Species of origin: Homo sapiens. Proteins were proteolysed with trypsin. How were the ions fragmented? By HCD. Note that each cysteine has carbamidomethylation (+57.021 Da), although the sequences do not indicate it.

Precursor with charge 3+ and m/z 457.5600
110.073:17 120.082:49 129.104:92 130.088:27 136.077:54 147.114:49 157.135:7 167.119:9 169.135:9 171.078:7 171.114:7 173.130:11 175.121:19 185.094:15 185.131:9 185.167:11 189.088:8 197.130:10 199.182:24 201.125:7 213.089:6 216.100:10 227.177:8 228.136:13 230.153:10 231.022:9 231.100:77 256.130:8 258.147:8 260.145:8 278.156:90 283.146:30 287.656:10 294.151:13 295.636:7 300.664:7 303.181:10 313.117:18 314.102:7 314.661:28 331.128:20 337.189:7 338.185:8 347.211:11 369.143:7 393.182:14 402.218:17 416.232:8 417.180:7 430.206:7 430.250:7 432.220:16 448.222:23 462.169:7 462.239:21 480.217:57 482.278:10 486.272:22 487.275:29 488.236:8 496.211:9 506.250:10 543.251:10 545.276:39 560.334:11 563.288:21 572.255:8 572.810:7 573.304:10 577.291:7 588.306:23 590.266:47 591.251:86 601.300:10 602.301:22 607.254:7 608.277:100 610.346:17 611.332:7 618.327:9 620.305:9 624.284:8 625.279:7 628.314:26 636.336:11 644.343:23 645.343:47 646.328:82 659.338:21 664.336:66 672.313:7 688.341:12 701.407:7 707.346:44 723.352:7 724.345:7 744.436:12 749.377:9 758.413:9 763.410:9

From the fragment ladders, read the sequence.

The neutral mass calculated from the precursor m/z 457.5600 and charge 3+ is 1369.658 Da.

The y ions, taken from the C-terminus, build up from water plus a proton (19.018):
y1 147.114: +128.096 = K
y2 278.156: +131.042 = M
y3 393.182: +115.026 = D
y4 480.217: +87.035 = S
y5 608.277: +128.060 = Q
y6 707.346: +99.069 = V
Gap between the last y ion and the whole peptide (MH+): 663.32 = an unresolved gap

b series, read from the N-terminus, beginning at a proton (1.007):
b ion 347.211: +346.204 = an unresolved gap
b ion 462.239: +115.028 = D
b ion 563.288: +101.049 = T
b ion 664.336: +101.048 = T
b ion 763.410: +99.074 = V

That gives <346.204>DTTVQSDMK; these steps do not settle the rest.

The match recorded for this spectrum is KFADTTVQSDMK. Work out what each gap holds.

346.204 Da is KFA, whose residues add up to 346.200.
Peptide mass: 1369.655 Da (calculated).

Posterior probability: 0.99
Assigned peaks:
* 608.277 = y5
* 129.104 = y1-H2O
* 278.156 = y2
* 591.251 = y5-NH3
* 646.328 = b6-H2O
* 664.336 = b6
* 480.217 = y4
* 120.082 = immonium F
* 147.114 = y1
* 590.266 = y5-H2O
* 707.346 = y6
* 545.276 = b5-H2O
* 130.088 = y1-NH3
* 462.239 = b4
* 563.288 = b5
* 331.128 = internal-QSD
* 313.117 = internal-QSD-H2O
* 393.182 = y3
* 228.136 = internal-VQ
* 347.211 = b3
* 173.130 = internal-TV-CO
* 216.100 = internal-QS
* 763.410 = b7
* 260.145 = y2-H2O
* 201.125 = internal-TV
* 462.169 = internal-QSDM
* 295.636 = y5-H2O++